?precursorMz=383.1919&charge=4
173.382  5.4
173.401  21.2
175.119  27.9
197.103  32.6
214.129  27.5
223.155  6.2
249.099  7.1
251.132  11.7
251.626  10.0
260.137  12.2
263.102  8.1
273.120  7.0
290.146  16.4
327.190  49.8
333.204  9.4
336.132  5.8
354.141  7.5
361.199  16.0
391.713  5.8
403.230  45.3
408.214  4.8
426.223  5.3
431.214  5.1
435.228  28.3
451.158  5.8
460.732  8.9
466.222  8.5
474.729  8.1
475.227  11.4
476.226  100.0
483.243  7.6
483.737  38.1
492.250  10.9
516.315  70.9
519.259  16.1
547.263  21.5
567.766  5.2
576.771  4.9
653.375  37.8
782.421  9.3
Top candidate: GRFDANSEHLLDR (99%)
Modifications: none
Precursor error: +0.2 ppm
Explained intensity: 82%
Cleavages seen: 11 of 12
Organism: Ferrimicrobium acidiphilum
Precursor neutral mass: 1528.738 Da
Residues whose order the peaks leave open: G1-R2
Assignments: 175.119 y1 +R, 290.146 y2 +D, 403.230 y3 +L, 516.315 y4 +L, 653.375 y5 +H, 327.190 y5^2, 782.421 y6 +E, 391.713 y6^2, 435.228 y7^2 +S, 492.250 y8^2 +N, 214.129 b2 +GR, 361.199 b3 +F, 476.226 b4 +D, 547.263 b5 +A, 273.120 y2-NH3, 426.223 y7-H2O^2, 483.243 y8-H2O^2, 483.737 y8-NH3^2, 519.259 y9-NH3^2, 576.771 y10-NH3^2, 197.103 b2-NH3, 333.204 a3, 263.102 int. FD, 336.132 int. SEH-H2O, 354.141 int. SEH

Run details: Derived from Ferrimicrobium acidiphilum DSM 19497. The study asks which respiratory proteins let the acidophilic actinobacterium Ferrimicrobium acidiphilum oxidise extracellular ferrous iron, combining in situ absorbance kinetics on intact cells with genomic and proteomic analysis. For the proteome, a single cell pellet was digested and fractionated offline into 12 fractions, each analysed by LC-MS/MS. The proteins had been digested by trypsin. Mass spectrometer Orbitrap Fusion, fragmentation HCD.